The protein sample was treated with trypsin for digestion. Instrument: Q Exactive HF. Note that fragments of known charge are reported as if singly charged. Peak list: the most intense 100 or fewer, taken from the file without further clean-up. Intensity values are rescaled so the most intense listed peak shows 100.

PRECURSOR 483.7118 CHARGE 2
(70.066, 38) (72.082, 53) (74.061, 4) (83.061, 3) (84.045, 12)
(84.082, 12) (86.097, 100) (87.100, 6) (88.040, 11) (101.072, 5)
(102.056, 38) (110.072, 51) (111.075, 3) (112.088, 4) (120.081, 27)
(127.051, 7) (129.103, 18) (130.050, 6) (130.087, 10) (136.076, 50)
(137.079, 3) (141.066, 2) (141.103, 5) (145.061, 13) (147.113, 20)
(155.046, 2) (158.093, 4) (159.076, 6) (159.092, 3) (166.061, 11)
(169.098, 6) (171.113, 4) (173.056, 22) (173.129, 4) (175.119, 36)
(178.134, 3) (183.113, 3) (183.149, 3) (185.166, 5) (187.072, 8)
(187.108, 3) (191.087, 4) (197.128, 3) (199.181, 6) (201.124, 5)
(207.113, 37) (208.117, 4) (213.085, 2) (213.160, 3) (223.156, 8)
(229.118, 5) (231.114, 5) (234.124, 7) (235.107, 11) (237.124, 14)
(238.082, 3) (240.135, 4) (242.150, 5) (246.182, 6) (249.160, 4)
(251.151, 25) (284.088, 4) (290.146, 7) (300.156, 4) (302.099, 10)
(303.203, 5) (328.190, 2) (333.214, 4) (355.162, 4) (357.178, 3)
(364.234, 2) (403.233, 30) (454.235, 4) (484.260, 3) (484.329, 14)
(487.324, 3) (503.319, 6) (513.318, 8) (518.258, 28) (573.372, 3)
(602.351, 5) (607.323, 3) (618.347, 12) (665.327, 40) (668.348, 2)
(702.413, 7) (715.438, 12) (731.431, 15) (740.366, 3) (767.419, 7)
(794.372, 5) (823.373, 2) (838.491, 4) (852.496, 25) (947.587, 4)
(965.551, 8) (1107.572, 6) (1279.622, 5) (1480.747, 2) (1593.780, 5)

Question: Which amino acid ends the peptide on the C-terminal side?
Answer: Arginine (R)

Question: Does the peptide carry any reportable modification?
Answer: Negative.

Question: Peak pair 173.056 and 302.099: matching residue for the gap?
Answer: Peak-to-peak difference 129.043; matches glutamate (E), residue mass 129.043.

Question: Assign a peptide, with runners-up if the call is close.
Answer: DGEFDLDR
Confidence: firm, 99%
Lower-ranked matches: none

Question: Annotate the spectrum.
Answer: 175.119 y1 | 290.146 y2 | 403.233 y3 | 518.258 y4 | 665.327 y5 | 794.372 y6 | 173.056 b2 | 302.099 b3 | 158.093 y1-NH3 | 155.046 b2-H2O | 284.088 b3-H2O | 88.040 a1 | 145.061 a2 | 84.045 imm E-H2O | 86.097 imm L/I | 102.056 imm E | 112.088 imm R-NH3 | 120.081 imm F | 87.100 imm L/I M+1